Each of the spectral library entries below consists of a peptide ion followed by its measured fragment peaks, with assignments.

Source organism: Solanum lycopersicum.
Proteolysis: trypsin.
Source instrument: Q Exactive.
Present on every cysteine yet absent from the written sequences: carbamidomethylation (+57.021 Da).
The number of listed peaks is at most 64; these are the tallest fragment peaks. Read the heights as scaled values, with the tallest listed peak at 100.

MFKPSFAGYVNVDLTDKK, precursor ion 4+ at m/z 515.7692
120.081	50	immonium F
129.102	100	y1-H2O
130.086	5	y1-NH3
136.076	78	immonium Y
143.118	14	?
147.113	15	y1
167.082	4	int(PS-H2O)
169.097	4	?
175.119	3	?
185.092	3	int(PS)
185.165	9	?
186.124	12	int(VN-CO)
193.097	14	int(GY-CO)
197.128	5	int(LT-H2O)
201.123	10	int(DL-CO)
202.120	3	?
213.160	2	?
214.119	14	int(VN)
215.139	20	int(LT)
221.092	5	int(GY)
226.119	5	?
229.118	5	int(DL)
231.149	3	?
235.144	5	?
243.132	3	?
244.129	8	int(DK)
251.122	21	a2
257.196	4	y2-H2O
275.208	30	y2
278.154	4	?
279.116	3	b2
292.129	3	int(AGY)
314.151	4	int(PSF-H2O)
329.147	4	int(NVD)
332.160	4	int(PSF)
345.176	3	int(TDK)
390.234	9	y3
403.201	4	?
442.217	3	?
448.260	5	?
466.756	3	y8++
477.251	3	?
491.287	20	y4
501.252	3	?
577.303	16	?
595.289	4	?
604.366	17	y5
623.283	4	int(PSFAGY)
676.371	20	?
719.393	30	y6
735.385	4	y13++
738.365	4	b6
746.381	3	?
747.394	3	?
751.378	6	?
789.455	16	?
818.462	17	y7
859.470	5	?
866.421	19	b8
915.481	13	y8-NH3
932.505	25	y8
1029.494	11	b9
1031.567	6	y9
2065.764	4	?
P(correct): 99%